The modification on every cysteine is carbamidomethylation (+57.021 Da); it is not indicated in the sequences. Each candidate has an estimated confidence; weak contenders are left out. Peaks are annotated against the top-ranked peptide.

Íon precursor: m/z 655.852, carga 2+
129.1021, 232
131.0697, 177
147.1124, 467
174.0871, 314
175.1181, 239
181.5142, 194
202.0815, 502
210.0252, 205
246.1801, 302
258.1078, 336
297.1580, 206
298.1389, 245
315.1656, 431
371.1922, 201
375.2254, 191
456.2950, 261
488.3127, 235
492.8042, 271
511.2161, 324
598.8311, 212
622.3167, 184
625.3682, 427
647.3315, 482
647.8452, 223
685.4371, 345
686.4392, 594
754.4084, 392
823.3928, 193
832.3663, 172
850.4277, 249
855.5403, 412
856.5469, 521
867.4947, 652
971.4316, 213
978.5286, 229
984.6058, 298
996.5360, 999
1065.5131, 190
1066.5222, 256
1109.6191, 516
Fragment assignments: 147.1124 (y1 +K) | 246.1801 (y2 +V) | 375.2254 (y3 +E) | 488.3127 (y4 +I) | 625.3682 (y5 +H) | 754.4084 (y6 +E) | 867.4947 (y7 +L) | 996.5360 (y8 +E) | 1109.6191 (y9 +L) | 598.8311 (y10++ +S) | 202.0815 (b2 +NS) | 315.1656 (b3 +L) | 823.3928 (b7) | 1065.5131 (b9 +IE) | 129.1021 (y1-H2O) | 978.5286 (y8-H2O) | 297.1580 (b3-H2O) | 298.1389 (b3-NH3) | 174.0871 (a2) | 647.3315 (parent-NH3++)
Proposed peptide: NSLELEHIEVK
Conf.: firm
PTMs: none | Theoretical neutral mass: 1309.6878 Da | Share of listed intensity explained: 57% | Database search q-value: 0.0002 | Source protein: Leucine--tRNA ligase, cytoplasmic (LARS1, Q9P2J5) | Taxon: Homo sapiens

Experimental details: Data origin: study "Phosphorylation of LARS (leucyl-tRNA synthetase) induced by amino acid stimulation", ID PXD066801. Source organism: Homo sapiens. Experimental condition: strain: HEK293T; material: cells; genotype: overexpression of FLAG-tagged LARS; extract: anti-FLAG affinity purification, in-gel digest of LARS band. Digest: trypsin. Acquired on Orbitrap Eclipse.